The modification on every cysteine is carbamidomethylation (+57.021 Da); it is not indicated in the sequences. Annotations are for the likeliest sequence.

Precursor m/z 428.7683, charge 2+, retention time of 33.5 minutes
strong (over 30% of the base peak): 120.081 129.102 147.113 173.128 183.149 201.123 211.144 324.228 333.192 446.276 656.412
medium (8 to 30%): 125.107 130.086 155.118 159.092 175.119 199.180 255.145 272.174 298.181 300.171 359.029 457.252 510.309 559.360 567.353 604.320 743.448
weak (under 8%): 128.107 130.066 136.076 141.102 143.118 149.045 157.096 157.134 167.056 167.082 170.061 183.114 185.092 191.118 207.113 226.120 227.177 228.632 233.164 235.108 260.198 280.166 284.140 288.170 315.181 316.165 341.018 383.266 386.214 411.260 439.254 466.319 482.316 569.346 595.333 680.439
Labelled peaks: 129.102 = y1-H2O, 130.086 = y1-NH3, 147.113 = y1, 157.096 = SP-CO internal, 159.092 = imm W, 167.082 = SP-H2O internal, 173.128 = a2, 183.114 = b2-H2O, 183.149 = PL-CO internal, 185.092 = SP internal, 199.180 = LL-CO internal, 201.123 = b2, 211.144 = PL internal, 227.177 = LL internal, 272.174 = LW-CO internal, 280.166 = b3-H2O, 300.171 = LW internal, 315.181 = y2-H2O, 316.165 = y2-NH3, 324.228 = PLL internal, 333.192 = y2, 383.266 = a4, 411.260 = b4, 446.276 = y3, 510.309 = PLLW internal, 559.360 = y4, 656.412 = y5, 743.448 = y6
Sequence: LSPLLWK
Probability correct: 0.99
Chemical formula: C43H69N9O9
Precursor error: +0.3 ppm
Backbone bonds with an ion: 6 of 6
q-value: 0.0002
Observed mass: 855.522 Da

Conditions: The peptides result from digestion with trypsin. The spectra come from Q Exactive HF, and fragmentation was by HCD.